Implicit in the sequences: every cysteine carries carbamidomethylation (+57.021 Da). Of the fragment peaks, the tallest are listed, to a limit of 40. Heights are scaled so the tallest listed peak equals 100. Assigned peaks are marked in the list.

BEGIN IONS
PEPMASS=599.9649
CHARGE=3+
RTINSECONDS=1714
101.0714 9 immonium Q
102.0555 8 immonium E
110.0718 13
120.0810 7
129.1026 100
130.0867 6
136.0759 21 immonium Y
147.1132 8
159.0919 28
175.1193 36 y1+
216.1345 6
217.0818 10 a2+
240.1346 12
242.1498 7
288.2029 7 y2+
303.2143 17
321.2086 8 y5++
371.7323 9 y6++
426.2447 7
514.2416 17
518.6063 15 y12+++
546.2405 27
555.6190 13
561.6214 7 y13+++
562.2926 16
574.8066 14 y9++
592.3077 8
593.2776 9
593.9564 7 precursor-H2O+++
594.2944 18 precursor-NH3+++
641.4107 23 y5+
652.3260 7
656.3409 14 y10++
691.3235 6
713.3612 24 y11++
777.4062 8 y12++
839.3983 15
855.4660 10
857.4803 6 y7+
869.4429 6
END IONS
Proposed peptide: DEKNYYQDTPKQIR (confidence 0.99)
Formula: C78H120N22O27
Theoretical neutral mass: 1796.8693 Da
Bonds covered: 10 of 13
Protein match: Nucleolar protein 16 (NOP16, Q9Y3C1)
Precursor neutral mass: 1796.873 Da
Stretches of unproven order: Y6-Q7, P10-Q12

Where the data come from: The sample was taken from Homo sapiens. Conditions of this sample: strain: K562; material: cytoplasmic fraction; extract: total protein; method: nanoLC-MS/MS Q Exactive Plus, data-dependent. Proteins were cut into peptides with trypsin. The experiment used HCD for fragmentation.